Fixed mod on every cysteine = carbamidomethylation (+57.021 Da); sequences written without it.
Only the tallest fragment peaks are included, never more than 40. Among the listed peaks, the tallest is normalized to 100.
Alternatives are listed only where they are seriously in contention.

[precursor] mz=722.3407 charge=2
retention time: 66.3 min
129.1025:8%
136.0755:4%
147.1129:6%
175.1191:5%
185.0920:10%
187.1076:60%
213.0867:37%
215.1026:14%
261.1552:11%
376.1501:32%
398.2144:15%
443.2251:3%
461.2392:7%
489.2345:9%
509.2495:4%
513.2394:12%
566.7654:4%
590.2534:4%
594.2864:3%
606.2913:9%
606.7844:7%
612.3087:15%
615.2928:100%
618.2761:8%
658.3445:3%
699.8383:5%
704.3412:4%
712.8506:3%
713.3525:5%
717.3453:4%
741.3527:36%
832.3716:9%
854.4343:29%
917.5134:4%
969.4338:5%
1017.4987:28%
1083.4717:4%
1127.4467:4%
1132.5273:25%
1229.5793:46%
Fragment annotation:
129.1025: y1-H2O
136.0755: Imm-Y
147.1129: y1
185.0920: internal PD-CO
187.1076: a2
213.0867: internal PD
215.1026: b2
261.1552: y2
376.1501: internal PDY
398.2144: y3
489.2345: internal PDYI
509.2495: y8++
513.2394: y4
566.7654: y9++
606.2913: y10-H2O++
606.7844: y10-NH3++
612.3087: y5
615.2928: y10++
618.2761: internal PDYIE
717.3453: internal PDYIEV
741.3527: y6
832.3716: b7
854.4343: y7
1017.4987: y8
1132.5273: y9
1229.5793: y10
ID: DVPDYIEVDHNK
How sure: almost certain, 99%
Mods: none | Formula: C63H94N16O23 | Calculated monoisotopic mass: 1442.6678 Da | Matched intensity: 90% | Cleavages seen: 10 of 11 | Observed mass: 1442.667 Da

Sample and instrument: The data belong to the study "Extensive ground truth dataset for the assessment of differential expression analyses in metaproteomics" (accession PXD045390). The peptides result from digestion with trypsin. Spectra from Orbitrap Exploris 480, fragmentation method HCD.